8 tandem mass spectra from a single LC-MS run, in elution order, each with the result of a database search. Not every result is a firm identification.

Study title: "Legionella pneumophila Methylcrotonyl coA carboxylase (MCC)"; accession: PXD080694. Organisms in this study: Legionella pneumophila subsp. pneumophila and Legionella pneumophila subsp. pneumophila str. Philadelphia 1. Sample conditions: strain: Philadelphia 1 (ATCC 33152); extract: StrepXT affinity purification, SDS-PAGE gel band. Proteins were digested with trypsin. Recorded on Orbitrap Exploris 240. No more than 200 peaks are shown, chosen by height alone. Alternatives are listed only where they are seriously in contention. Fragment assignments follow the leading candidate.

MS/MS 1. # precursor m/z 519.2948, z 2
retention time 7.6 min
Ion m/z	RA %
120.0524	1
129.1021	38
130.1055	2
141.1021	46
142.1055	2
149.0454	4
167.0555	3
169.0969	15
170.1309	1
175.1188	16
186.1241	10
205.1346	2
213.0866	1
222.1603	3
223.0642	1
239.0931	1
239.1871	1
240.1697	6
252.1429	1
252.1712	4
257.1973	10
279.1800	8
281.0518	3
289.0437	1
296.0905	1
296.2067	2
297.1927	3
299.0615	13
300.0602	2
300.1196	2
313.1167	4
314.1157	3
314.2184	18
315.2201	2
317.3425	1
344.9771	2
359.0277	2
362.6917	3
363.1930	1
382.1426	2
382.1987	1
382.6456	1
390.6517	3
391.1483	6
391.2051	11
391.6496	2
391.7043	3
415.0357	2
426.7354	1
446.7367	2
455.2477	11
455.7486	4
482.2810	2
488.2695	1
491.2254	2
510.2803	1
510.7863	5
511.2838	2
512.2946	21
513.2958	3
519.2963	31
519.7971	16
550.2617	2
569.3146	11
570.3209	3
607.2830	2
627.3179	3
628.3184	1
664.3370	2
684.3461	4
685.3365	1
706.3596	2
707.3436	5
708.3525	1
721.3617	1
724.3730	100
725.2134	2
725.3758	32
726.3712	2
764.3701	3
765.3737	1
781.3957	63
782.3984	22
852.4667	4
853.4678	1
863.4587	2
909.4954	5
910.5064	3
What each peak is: 175.1188 is y1, 512.2946 is y4, 627.3179 is y5, 724.3730 is y6, 362.6917 is y6++, 909.4954 is y7, 455.2477 is y7++, 314.2184 is b2, 706.3596 is y6-H2O, 707.3436 is y6-NH3, 446.7367 is y7-NH3++, 296.2067 is b2-H2O, 297.1927 is b2-NH3, 510.7863 is prec-NH3++, 519.2963 is prec++, 300.1196 is internal PDS, 550.2617 is internal PDSIH, 315.2201 is b2 13C, 363.1930 is y6++ 13C, 455.7486 is y7++ 13C, 511.2838 is prec-NH3++ 13C, 513.2958 is y4 13C, 519.7971 is prec++ 13C, 628.3184 is y5 13C, 708.3525 is y6-NH3 13C, 725.3758 is y6 13C, 910.5064 is y7 13C
Interpretation: KK[Carbamidomethyl]PDSIHR
How sure: low
Runners-up: K[Carbamidomethyl]KPDSIHR (very low)
The doubt is over which residue is modified.

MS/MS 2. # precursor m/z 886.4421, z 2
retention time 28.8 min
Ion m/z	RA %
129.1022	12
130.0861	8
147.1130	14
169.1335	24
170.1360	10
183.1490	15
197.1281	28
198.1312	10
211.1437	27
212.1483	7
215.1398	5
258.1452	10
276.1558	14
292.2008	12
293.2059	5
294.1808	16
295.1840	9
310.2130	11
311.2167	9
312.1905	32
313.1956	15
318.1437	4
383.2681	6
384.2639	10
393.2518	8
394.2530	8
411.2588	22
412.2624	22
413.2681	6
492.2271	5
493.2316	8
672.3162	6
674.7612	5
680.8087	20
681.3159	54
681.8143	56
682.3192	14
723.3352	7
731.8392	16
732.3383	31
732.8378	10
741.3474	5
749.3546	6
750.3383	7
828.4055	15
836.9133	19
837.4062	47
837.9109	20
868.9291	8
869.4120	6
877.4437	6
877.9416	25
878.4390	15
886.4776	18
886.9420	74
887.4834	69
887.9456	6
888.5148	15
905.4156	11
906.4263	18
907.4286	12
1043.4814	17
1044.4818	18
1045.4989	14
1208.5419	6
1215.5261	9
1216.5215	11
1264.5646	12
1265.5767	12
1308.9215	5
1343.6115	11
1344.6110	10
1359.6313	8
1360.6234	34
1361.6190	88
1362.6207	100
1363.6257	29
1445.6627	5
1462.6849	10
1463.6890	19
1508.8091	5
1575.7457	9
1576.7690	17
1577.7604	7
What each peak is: 147.1130 is y1, 276.1558 is y2, 492.2271 is y4, 905.4156 is y8, 1359.6313 is y12, 197.1281 is b2, 310.2130 is b3, 411.2588 is b4, 129.1022 is y1-H2O, 130.0861 is y1-NH3, 258.1452 is y2-H2O, 292.2008 is b3-H2O, 393.2518 is b4-H2O, 169.1335 is a2, 383.2681 is a4, 198.1312 is b2 13C, 293.2059 is b3-H2O 13C, 906.4263 is y8 13C, 907.4286 is y8 13C2, 1360.6234 is y12 13C, 1361.6190 is y12 13C2, 1362.6207 is y12 13C3
Interpretation: VPLTPGYHGVEQSEEK at M+2
How sure: high
Runners-up: -
Modifications: none; Protein's organism: Legionella pneumophila

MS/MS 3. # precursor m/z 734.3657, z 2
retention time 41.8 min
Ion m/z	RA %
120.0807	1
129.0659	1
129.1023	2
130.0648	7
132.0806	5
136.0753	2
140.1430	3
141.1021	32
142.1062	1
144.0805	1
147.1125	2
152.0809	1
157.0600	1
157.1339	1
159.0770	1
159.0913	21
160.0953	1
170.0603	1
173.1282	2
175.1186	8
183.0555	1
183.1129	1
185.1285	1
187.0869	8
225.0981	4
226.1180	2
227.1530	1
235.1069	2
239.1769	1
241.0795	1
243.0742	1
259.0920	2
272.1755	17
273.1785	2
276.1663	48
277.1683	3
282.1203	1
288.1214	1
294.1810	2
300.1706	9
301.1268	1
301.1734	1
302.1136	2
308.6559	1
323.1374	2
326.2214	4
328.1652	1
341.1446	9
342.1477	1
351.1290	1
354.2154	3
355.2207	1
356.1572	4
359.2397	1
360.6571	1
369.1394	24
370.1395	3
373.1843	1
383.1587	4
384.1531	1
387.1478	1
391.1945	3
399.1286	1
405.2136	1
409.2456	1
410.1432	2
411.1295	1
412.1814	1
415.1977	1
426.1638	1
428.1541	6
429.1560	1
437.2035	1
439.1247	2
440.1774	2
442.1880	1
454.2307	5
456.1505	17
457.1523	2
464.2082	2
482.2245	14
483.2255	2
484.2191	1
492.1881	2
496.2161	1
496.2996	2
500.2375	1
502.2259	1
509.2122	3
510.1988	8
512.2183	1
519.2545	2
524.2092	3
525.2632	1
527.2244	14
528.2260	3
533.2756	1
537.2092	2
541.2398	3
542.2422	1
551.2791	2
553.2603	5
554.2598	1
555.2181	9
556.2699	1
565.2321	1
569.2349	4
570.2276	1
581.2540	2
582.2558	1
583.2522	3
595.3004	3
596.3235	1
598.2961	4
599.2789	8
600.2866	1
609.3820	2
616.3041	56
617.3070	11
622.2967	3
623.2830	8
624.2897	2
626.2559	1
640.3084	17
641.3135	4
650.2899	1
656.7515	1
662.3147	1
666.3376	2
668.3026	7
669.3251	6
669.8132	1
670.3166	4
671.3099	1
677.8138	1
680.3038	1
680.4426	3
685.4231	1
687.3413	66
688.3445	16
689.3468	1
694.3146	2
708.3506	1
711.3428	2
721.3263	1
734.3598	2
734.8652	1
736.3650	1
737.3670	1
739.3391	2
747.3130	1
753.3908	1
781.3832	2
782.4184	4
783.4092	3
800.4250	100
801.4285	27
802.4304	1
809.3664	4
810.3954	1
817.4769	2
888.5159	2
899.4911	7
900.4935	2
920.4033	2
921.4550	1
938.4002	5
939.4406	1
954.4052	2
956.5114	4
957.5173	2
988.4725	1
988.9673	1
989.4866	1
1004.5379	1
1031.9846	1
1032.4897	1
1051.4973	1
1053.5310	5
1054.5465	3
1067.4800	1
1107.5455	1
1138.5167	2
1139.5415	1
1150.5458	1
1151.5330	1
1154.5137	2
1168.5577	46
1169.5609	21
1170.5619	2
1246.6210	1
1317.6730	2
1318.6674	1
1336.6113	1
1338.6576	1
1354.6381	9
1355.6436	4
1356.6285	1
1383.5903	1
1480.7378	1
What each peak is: 175.1186 is y1, 276.1663 is y2, 391.1945 is y3, 519.2545 is y4, 616.3041 is y5, 687.3413 is y6, 800.4250 is y7, 899.4911 is y8, 956.5114 is y9, 1053.5310 is y10, 1168.5577 is y11, 1354.6381 is y12, 300.1706 is b2, 415.1977 is b3, 512.2183 is b4, 569.2349 is b5, 668.3026 is b6, 781.3832 is b7, 373.1843 is y3-H2O, 502.2259 is y4-NH3, 598.2961 is y5-H2O, 599.2789 is y5-NH3, 669.3251 is y6-H2O, 670.3166 is y6-NH3, 782.4184 is y7-H2O, 1150.5458 is y11-H2O, 1151.5330 is y11-NH3, 650.2899 is b6-H2O, 272.1755 is a2, 484.2191 is a4, 541.2398 is a5, 640.3084 is a6, 753.3908 is a7, 734.3598 is prec++, 157.1339 is internal IA-CO, 185.1285 is internal IA, 226.1180 is internal PQ, 302.1136 is internal WD, 341.1446 is internal PQD, 369.1394 is internal DD[Dehydrated]GV, 399.1286 is internal WDD[Dehydrated], 412.1814 is internal APQD, 456.1505 is internal WDD[Dehydrated]G, 159.0913 is imm W, 160.0953 is imm W 13C, 273.1785 is a2 13C, 277.1683 is y2 13C, 301.1734 is b2 13C, 342.1477 is internal PQD 13C, 370.1395 is internal DD[Dehydrated]GV 13C, 457.1523 is internal WDD[Dehydrated]G 13C, 542.2422 is a5 13C, 600.2866 is y5-NH3 13C, 617.3070 is y5 13C, 641.3135 is a6 13C, 688.3445 is y6 13C, 689.3468 is y6 13C2, 734.8652 is prec++ 13C, 801.4285 is y7 13C, 802.4304 is y7 13C2, 900.4935 is y8 13C, 957.5173 is y9 13C, 1169.5609 is y11 13C, 1170.5619 is y11 13C2, 1355.6436 is y12 13C
Interpretation: LWDD[Dehydrated]GVIAPQDTR
How sure: moderate
Runners-up: LWD[Dehydrated]DGVIAPQDTR (very low)
The doubt is over which residue is modified.
Protein's organism: Legionella pneumophila

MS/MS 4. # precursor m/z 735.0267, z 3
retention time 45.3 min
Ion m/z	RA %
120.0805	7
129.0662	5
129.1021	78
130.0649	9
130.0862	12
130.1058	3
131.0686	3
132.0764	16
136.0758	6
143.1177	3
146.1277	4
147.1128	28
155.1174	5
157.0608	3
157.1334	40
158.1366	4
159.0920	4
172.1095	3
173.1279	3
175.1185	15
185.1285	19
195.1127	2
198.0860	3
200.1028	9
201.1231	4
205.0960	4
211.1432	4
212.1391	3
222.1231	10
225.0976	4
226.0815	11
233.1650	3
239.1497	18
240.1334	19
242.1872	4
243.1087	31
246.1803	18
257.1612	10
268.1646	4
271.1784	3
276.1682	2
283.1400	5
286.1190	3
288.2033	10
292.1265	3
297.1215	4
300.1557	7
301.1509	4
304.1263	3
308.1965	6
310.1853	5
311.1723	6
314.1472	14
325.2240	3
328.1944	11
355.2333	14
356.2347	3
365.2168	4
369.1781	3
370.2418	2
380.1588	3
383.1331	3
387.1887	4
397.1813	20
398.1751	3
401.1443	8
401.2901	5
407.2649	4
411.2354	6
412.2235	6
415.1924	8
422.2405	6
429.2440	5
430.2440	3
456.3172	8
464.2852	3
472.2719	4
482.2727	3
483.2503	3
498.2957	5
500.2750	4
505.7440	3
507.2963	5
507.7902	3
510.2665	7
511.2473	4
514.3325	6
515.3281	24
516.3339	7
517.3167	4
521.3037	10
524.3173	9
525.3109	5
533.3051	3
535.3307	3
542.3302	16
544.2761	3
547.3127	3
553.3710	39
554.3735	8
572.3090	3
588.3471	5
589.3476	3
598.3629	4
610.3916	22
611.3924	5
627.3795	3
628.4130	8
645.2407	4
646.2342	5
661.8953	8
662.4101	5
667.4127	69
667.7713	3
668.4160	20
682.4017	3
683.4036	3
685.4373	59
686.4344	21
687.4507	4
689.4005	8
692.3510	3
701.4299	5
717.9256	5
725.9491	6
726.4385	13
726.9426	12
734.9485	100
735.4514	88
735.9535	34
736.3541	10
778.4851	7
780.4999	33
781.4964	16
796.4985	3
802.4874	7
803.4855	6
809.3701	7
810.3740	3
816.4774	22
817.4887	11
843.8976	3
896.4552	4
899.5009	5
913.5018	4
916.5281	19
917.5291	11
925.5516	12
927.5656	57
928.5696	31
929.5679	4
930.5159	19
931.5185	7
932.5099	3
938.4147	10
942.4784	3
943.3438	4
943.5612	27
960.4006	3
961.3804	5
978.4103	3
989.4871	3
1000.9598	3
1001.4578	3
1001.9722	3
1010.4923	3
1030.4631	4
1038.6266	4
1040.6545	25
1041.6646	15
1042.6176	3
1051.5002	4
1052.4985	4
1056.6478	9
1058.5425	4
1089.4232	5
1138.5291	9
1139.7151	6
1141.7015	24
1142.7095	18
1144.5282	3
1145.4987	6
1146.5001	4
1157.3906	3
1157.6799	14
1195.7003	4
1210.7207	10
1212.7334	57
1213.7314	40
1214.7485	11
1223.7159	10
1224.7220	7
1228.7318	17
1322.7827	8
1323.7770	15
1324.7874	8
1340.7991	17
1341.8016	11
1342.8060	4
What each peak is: 175.1185 is y1, 288.2033 is y2, 401.2901 is y3, 515.3281 is y4, 628.4130 is y5, 685.4373 is y6, 816.4774 is y7, 930.5159 is y8, 185.1285 is b2, 300.1557 is b3, 387.1887 is b4, 500.2750 is b5, 1030.4631 is b10, 1145.4987 is b11, 271.1784 is y2-NH3, 913.5018 is y8-NH3, 843.8976 is y15-NH3++, 369.1781 is b4-H2O, 157.1334 is a2, 158.1366 is a2 13C, 516.3339 is y4 13C, 686.4344 is y6 13C, 931.5185 is y8 13C, 1146.5001 is b11 13C
Interpretation: ALDSLKGDN[Deamidated]DDQNMGINILR
How sure: high
Runners-up: -
Modifications: deamidation on N9; Protein's organism: Legionella pneumophila

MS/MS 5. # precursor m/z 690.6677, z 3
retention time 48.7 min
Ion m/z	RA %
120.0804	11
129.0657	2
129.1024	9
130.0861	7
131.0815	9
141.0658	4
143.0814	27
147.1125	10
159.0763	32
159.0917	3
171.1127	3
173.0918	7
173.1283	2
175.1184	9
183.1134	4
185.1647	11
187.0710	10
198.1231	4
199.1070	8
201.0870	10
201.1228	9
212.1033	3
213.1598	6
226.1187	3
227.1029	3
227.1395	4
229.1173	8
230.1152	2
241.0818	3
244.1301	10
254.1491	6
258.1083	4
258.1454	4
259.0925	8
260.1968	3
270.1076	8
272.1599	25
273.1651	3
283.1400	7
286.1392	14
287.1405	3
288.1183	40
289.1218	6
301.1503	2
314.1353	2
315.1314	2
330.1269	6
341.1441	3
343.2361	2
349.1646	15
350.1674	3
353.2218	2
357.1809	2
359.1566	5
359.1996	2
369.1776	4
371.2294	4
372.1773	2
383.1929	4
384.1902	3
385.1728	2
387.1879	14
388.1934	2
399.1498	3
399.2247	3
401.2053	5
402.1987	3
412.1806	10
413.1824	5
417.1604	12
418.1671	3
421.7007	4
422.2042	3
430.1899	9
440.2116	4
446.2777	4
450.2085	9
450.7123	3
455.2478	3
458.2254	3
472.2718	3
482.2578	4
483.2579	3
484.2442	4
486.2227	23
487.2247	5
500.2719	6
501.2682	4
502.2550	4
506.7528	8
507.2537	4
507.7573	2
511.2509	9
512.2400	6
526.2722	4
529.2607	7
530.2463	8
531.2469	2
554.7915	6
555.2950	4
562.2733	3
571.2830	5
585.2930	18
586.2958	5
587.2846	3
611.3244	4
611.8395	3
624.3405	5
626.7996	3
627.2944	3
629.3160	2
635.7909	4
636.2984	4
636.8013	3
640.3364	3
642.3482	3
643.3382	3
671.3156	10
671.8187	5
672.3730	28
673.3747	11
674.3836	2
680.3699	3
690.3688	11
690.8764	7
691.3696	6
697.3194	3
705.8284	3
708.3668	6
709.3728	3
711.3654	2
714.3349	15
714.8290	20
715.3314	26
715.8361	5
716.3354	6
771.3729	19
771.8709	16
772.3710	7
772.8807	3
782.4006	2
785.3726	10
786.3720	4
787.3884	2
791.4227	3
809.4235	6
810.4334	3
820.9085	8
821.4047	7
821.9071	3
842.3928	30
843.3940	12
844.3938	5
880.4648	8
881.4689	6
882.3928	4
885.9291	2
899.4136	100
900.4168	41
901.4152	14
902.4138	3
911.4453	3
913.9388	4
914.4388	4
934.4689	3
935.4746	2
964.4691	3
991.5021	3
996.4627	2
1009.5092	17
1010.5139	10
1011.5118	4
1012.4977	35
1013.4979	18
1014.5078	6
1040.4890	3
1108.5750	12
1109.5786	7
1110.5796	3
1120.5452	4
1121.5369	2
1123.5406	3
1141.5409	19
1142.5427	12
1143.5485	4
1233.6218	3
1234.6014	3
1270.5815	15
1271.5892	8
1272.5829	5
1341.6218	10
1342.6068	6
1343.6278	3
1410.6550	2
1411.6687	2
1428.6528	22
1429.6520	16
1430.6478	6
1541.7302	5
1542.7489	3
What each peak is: 175.1184 is y1, 349.1646 is y2, 486.2227 is y3, 585.2930 is y4, 714.3349 is y5, 785.3726 is y6, 842.3928 is y7, 421.7007 is y7++, 899.4136 is y8, 450.2085 is y8++, 1012.4977 is y9, 506.7528 is y9++, 1141.5409 is y10, 1270.5815 is y11, 635.7909 is y11++, 1341.6218 is y12, 671.3156 is y12++, 1428.6528 is y13, 714.8290 is y13++, 1541.7302 is y14, 771.3729 is y14++, 820.9085 is y15++, 913.9388 is y17++, 964.4691 is y18++, 143.0814 is b2, 244.1301 is b3, 301.1503 is b4, 430.1899 is b5, 529.2607 is b6, 642.3482 is b7, 882.3928 is y8-NH3, 1123.5406 is y10-H2O, 562.2733 is y10-H2O++, 705.8284 is y13-H2O++, 226.1187 is b3-H2O, 283.1400 is b4-H2O, 412.1806 is b5-H2O, 511.2509 is b6-H2O, 624.3405 is b7-H2O, 711.3654 is b8-H2O, 782.4006 is b9-H2O, 911.4453 is b10-H2O, 1040.4890 is b11-H2O, 402.1987 is a5, 501.2682 is a6, 129.0657 is internal GA, 131.0815 is internal TG-CO, 141.0658 is internal TG-H2O, 159.0763 is internal TG, 171.1127 is internal LG, 173.0918 is internal AT, 173.1283 is internal IS-CO, 183.1134 is internal IS-H2O, 185.1647 is internal VI-CO, 187.0710 is internal GE, 201.0870 is internal AE, 201.1228 is internal IS, 212.1033 is internal ATG-H2O, 213.1598 is internal VI, 229.1173 is internal EV, 230.1152 is internal ATG, 241.0818 is internal EE-H2O, 254.1491 is internal ISA-H2O, 258.1083 is internal GAE, 259.0925 is internal EE, 270.1076 is internal TGE-H2O, 272.1599 is internal ISA, 286.1392 is internal GEV, 288.1183 is internal TGE, 315.1314 is internal GGAE, 330.1269 is internal AEE, 359.1566 is internal ATGE, 371.2294 is internal VISA, 372.1773 is internal EEL, 387.1879 is internal TGEV, 399.2247 is internal GEVI, 401.2053 is internal ISAE, 417.1604 is internal SAEE, 273.1651 is internal ISA 13C, 287.1405 is internal GEV 13C, 289.1218 is internal TGE 13C, 350.1674 is y2 13C, 388.1934 is internal TGEV 13C, 413.1824 is b5-H2O 13C, 418.1671 is internal SAEE 13C, 422.2042 is y7++ 13C, 450.7123 is y8++ 13C, 487.2247 is y3 13C, 507.2537 is y9++ 13C, 507.7573 is y9++ 13C2, 586.2958 is y4 13C, 636.2984 is y11++ 13C, 636.8013 is y11++ 13C2, 671.8187 is y12++ 13C, 715.3314 is y13++ 13C, 715.8361 is y13++ 13C2, 716.3354 is y13++ 13C3, 771.8709 is y14++ 13C, 772.3710 is y14++ 13C2, 786.3720 is y6 13C, 821.4047 is y15++ 13C, 821.9071 is y15++ 13C2, 843.3940 is y7 13C, 844.3938 is y7 13C2, 900.4168 is y8 13C, 901.4152 is y8 13C2, 902.4138 is y8 13C3, 914.4388 is y17++ 13C, 1013.4979 is y9 13C, 1014.5078 is y9 13C2, 1142.5427 is y10 13C, 1143.5485 is y10 13C2, 1271.5892 is y11 13C, 1272.5829 is y11 13C2, 1429.6520 is y13 13C, 1430.6478 is y13 13C2
Interpretation: AATGEVISAEELGGAEVHC[Propionamide]R
How sure: moderate
Runners-up: -

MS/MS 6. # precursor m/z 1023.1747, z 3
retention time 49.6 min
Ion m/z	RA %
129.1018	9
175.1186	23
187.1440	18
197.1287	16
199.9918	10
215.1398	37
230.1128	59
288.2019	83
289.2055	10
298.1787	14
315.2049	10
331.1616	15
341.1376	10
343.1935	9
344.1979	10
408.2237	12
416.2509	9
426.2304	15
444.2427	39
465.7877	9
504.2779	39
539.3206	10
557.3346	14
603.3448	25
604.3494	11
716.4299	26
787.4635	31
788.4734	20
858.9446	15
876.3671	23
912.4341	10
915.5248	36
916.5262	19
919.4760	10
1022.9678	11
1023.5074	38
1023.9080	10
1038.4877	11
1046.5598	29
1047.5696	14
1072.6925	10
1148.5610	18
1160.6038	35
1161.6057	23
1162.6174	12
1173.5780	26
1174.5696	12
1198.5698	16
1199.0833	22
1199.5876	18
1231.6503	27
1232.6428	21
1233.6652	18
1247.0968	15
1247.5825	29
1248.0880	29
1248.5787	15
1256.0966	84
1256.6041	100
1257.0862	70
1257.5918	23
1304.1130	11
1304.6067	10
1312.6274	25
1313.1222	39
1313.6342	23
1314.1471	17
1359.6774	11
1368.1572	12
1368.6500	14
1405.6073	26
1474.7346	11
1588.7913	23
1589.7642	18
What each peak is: 175.1186 is y1, 288.2019 is y2, 504.2779 is y4, 603.3448 is y5, 716.4299 is y6, 787.4635 is y7, 915.5248 is y8, 1046.5598 is y9, 1160.6038 is y10, 1231.6503 is y11, 1359.6774 is y12, 1474.7346 is y13, 1588.7913 is y14, 858.9446 is y15++, 1198.5698 is y21++, 215.1398 is b2, 444.2427 is b4, 557.3346 is b5, 1247.0968 is y22-NH3++, 197.1287 is b2-H2O, 298.1787 is b3-H2O, 426.2304 is b4-H2O, 539.3206 is b5-H2O, 187.1440 is a2, 416.2509 is a4, 230.1128 is internal TQ, 331.1616 is internal TTQ, 289.2055 is y2 13C, 604.3494 is y5 13C, 788.4734 is y7 13C, 916.5262 is y8 13C, 1047.5696 is y9 13C, 1161.6057 is y10 13C, 1162.6174 is y10 13C2, 1232.6428 is y11 13C
Interpretation: LTTQINTSSQEFKNN[Deamidated]QANMQALVTDLR at M+1
How sure: moderate
Runners-up: LTTQINTSSQEFKNNQ[Deamidated]ANMQALVTDLR at M+1 (very low); LTTQINTSSQEFKN[Deamidated]NQANMQALVTDLR at M+1 (very low)
Protein's organism: Legionella pneumophila

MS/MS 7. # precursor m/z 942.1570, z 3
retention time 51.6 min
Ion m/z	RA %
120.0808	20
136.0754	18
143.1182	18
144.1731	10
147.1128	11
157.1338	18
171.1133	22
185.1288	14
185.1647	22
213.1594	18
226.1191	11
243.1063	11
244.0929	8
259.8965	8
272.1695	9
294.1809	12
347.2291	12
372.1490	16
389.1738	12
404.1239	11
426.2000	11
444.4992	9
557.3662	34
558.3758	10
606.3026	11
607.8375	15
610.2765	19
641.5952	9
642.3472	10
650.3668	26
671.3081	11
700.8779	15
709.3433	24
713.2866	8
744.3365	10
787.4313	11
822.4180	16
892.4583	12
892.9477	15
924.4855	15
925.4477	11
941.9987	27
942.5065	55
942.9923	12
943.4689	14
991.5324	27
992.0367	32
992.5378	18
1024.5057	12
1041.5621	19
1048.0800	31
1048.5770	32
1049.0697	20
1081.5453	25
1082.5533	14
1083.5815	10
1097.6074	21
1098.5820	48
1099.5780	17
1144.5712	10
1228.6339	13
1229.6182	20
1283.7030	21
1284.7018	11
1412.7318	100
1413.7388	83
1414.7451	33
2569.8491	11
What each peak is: 147.1128 is y1, 347.2291 is y3, 557.3662 is y5, 1041.5621 is y9, 1098.5820 is y10, 1283.7030 is y11, 642.3472 is y11++, 991.5324 is y18++, 1048.0800 is y19++, 1097.6074 is y20++, 171.1133 is b2, 892.4583 is b17++, 1081.5453 is y10-NH3, 713.2866 is b7-NH3, 925.4477 is b9-NH3, 1024.5057 is b10-NH3, 143.1182 is a2, 1412.7318 is prec++, 372.1490 is internal AGNE, 404.1239 is internal NEC[Carbamidomethyl], 136.0754 is imm Y, 992.0367 is y18++ 13C, 992.5378 is y18++ 13C2, 1048.5770 is y19++ 13C, 1049.0697 is y19++ 13C2, 1082.5533 is y10-NH3 13C, 1099.5780 is y10 13C, 1284.7018 is y11 13C
Interpretation: VAGNEC[Carbamidomethyl]VIVVNDATVK[Carbamidomethyl]GGTYYPLTVK
How sure: low
Runners-up: -

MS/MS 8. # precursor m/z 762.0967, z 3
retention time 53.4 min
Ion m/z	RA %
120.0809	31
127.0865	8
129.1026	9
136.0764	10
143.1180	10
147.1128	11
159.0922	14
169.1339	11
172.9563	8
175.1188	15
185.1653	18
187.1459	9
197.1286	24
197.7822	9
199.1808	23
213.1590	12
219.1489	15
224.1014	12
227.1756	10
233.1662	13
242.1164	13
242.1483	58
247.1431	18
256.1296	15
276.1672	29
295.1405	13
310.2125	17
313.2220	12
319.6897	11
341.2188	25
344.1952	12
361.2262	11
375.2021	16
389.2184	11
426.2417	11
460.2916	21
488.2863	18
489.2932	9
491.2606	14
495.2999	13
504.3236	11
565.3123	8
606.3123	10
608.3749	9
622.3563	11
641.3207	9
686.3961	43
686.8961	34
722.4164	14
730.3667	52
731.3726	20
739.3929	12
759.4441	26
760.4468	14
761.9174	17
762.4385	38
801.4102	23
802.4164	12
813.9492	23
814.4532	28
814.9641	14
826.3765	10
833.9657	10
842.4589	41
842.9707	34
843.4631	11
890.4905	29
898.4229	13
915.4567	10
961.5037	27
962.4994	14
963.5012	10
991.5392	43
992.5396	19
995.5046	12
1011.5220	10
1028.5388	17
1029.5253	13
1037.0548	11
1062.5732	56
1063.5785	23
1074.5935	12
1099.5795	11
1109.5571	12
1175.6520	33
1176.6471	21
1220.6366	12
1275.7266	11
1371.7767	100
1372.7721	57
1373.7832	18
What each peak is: 175.1188 is y1, 759.4441 is y7, 890.4905 is y8, 991.5392 is y9, 1062.5732 is y10, 1175.6520 is y11, 1371.7767 is y13, 686.3961 is y13++, 813.9492 is y16++, 842.4589 is y17++, 242.1483 is b3, 341.2188 is b4, 488.2863 is b5, 833.9657 is y17-NH3++, 1275.7266 is b14-H2O, 313.2220 is a4, 460.2916 is a5, 169.1339 is internal PV-CO, 185.1653 is internal IV-CO, 197.1286 is internal PV, 213.1590 is internal IV, 219.1489 is internal VF-CO, 247.1431 is internal VF, 256.1296 is internal PSA, 310.2125 is internal PVI, 120.0809 is imm F, 489.2932 is b5 13C, 686.8961 is y13++ 13C, 760.4468 is y7 13C, 814.4532 is y16++ 13C, 992.5396 is y9 13C, 1063.5785 is y10 13C, 1176.6471 is y11 13C, 1372.7721 is y13 13C, 1373.7832 is y13 13C2
Interpretation: AGIVFIGPSAPVIATMGSK[Carbamidomethyl]IAAR
How sure: moderate
Runners-up: -